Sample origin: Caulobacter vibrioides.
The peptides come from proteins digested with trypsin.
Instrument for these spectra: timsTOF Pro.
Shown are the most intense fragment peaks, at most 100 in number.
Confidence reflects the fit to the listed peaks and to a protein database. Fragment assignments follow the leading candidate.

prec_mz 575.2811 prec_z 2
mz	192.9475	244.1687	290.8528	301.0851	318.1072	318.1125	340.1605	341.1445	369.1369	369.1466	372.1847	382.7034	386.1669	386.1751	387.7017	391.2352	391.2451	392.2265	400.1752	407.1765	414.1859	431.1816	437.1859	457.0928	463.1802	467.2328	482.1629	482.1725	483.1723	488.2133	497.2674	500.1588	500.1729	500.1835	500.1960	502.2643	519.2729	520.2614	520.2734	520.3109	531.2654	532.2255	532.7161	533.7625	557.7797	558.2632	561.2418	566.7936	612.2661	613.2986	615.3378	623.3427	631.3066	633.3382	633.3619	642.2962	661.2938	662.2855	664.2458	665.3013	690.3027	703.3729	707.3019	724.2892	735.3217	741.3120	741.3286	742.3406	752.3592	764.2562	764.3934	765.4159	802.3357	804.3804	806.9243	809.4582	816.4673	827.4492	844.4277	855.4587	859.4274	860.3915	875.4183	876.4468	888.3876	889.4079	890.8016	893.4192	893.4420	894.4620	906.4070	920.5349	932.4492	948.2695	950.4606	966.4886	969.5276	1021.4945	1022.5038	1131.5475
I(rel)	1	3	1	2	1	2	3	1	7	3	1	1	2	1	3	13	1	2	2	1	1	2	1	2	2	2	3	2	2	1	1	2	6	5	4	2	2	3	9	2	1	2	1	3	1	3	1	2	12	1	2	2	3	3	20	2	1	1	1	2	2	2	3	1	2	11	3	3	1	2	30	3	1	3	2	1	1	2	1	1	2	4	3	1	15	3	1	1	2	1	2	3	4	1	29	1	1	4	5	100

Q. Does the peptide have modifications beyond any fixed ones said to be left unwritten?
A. The answer is no.

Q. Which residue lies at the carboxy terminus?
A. K = lysine.

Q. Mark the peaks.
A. 244.1687 [y2 +PK]; 391.2352 [y3 +F]; 520.2734 [y4 +E]; 633.3619 [y5 +L]; 764.3934 [y6 +M]; 382.7034 [y6 2+]; 893.4420 [y7 +E]; 950.4606 [y8 +G]; 1021.4945 [y9 +A]; 386.1669 [b4]; 906.4070 [b8]; 502.2643 [y4-H2O]; 615.3378 [y5-H2O]; 875.4183 [y7-H2O]; 932.4492 [y8-H2O]; 369.1369 [b4-NH3]; 500.1835 [b5-NH3]; 741.3286 [b7-H2O]; 888.3876 [b8-H2O]; 318.1125 [int GEM]; 1022.5038 [y9 iso1]

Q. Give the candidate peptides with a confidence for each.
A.
- QAGEMLEFPK (confident)

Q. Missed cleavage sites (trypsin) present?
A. Zero.